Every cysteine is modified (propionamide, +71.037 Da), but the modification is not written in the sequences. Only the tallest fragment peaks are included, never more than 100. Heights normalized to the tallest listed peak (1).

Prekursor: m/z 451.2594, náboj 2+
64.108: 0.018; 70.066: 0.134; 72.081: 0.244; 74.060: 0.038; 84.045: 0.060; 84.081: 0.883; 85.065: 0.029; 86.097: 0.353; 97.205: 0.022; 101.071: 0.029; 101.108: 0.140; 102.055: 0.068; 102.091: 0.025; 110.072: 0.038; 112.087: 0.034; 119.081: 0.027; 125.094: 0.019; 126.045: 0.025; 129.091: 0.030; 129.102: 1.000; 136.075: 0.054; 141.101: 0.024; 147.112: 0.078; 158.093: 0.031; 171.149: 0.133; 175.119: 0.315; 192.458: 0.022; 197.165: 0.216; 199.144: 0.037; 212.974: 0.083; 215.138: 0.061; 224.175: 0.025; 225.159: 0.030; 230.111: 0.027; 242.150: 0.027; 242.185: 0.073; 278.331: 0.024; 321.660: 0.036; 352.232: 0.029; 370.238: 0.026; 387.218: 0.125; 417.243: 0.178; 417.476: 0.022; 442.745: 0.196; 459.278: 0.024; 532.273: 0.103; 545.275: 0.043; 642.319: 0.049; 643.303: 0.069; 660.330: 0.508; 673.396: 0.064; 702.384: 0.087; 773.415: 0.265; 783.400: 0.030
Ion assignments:
84.081  immonium K-NH3
660.330  y5
86.097  immonium L/I
175.119  y1
773.415  y6
442.745  parent-NH3^2+
417.243  y3
101.108  a1
532.273  y4
242.185  b2
643.303  y5-NH3
102.055  immonium E
84.045  immonium E-H2O
642.319  y5-H2O
321.660  y5-H2O^2+
112.087  immonium R-NH3
158.093  y1-NH3
225.159  b2-NH3
101.071  immonium Q
352.232  b3-H2O
242.150  int(IQ)
370.238  b3
224.175  b2-H2O
Plausible peptides:
1. KIQDLER, probability 85%
2. KLQDLER, probability 15%
I/L variants: identical fragment masses.
Elemental formula: C38H68N12O13
Error: +1.5 ppm
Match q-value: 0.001
Observed mass: 900.504 Da

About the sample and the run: Taxonomy: Bos taurus. Experimental condition: strain: German Holstein; material: kidney cortex and medulla; medium: total mixed ration, 15% crude protein. The digestion used trypsin. Acquired on Q Exactive HF.